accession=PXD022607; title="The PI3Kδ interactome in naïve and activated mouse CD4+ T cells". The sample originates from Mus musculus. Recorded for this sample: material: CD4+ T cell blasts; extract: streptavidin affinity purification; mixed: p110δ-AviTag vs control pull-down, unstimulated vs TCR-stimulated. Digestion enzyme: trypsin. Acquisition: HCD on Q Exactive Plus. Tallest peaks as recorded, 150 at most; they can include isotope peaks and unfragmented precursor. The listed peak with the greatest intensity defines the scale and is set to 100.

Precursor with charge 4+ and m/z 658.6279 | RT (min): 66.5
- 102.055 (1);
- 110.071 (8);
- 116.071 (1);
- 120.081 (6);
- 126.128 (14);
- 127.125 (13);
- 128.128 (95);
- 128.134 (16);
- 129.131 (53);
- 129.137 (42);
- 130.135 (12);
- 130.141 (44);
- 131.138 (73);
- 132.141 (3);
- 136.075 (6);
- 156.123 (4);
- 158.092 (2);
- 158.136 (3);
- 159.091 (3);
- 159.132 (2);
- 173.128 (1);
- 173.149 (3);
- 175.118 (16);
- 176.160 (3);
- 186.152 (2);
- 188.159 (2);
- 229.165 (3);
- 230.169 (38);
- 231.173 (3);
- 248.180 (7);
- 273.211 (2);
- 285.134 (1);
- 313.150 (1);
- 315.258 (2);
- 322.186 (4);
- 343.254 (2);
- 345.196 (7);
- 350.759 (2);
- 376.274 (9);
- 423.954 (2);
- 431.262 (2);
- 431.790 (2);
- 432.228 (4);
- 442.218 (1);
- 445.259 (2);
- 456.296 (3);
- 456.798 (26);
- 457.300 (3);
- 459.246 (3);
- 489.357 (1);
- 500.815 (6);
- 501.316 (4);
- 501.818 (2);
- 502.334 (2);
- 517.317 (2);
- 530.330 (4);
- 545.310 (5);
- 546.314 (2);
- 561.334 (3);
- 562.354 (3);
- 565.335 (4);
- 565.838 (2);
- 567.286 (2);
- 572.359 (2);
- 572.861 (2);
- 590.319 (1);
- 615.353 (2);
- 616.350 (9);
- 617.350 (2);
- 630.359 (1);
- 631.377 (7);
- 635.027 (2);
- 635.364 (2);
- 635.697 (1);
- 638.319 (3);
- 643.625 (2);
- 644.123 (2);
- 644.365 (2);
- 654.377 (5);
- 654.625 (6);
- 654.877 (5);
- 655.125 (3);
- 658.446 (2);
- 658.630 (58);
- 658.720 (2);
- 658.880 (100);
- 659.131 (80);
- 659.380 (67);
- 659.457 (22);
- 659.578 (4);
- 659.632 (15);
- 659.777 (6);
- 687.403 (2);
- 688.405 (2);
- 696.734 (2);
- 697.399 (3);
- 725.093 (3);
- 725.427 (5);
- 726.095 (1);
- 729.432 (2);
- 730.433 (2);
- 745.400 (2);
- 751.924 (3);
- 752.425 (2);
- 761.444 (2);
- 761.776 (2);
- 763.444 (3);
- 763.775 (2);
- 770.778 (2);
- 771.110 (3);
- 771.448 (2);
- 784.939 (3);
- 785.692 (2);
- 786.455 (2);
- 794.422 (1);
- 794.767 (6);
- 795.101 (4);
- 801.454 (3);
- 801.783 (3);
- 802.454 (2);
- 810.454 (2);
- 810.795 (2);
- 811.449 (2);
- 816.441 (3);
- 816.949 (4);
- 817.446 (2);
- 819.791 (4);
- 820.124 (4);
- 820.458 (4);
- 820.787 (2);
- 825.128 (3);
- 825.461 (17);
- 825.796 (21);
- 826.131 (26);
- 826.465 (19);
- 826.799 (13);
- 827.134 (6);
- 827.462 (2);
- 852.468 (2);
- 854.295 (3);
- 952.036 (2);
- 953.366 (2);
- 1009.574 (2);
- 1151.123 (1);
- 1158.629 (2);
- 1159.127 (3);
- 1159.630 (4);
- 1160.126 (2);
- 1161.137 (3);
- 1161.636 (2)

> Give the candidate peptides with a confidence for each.
(+229.16)-DSLALGK(+229.16)TEEEALK(+229.16)HFR (very strong, 99%)

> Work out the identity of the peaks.
imm. E: 102.055
imm. H: 110.071
imm. F: 120.081
reporter ion: 126.128
reporter ion: 127.125
reporter ion: 128.128
reporter ion: 128.134
reporter ion: 129.131
reporter ion: 129.137
reporter ion: 130.135
reporter ion: 130.141
reporter ion: 131.138
reporter ion isotope: 132.141
y1-NH3: 158.092
y1: 175.118
intact tag: 230.169
intact tag isotope: 231.173
y2: 322.186
b1: 345.196
b2: 432.228
y3-NH3: 442.218
y3: 459.246
y6^2: 500.815
y6^2 isotope: 501.316
y6^2 2nd isotope: 501.818
a3: 517.317
b3: 545.310
b3 isotope: 546.314
y7^2: 565.335
y7^2 isotope: 565.838
b7^2: 572.359
b7^2 isotope: 572.861
b4: 616.350
b4 isotope: 617.350
y12^3: 635.027
y12^3 isotope: 635.364
y12^3 2nd isotope: 635.697
precursor-NH3^4: 654.377
precursor-NH3^4 isotope: 654.625
precursor-NH3^4 2nd isotope: 654.877
precursor-NH3^4 3rd isotope: 655.125
precursor^4: 658.630
precursor^4 isotope: 658.880
precursor^4 2nd isotope: 659.131
precursor^4 3rd isotope: 659.380
b9^2: 687.403
b14^3: 725.093
b14^3 isotope: 725.427
b5: 729.432
b5 isotope: 730.433
b10^2: 751.924
b10^2 isotope: 752.425
b15^3: 770.778
b15^3 isotope: 771.110
b15^3 2nd isotope: 771.448
b6: 786.455
b11^2: 816.441
b11^2 isotope: 816.949
b11^2 2nd isotope: 817.446
y12^2: 952.036

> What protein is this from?
Phosphatidylinositol 4,5-bisphosphate 3-kinase catalytic subunit delta isoform (Pik3cd, O35904), residues 999 to 1015 (not unique: other genes encoding it, 1).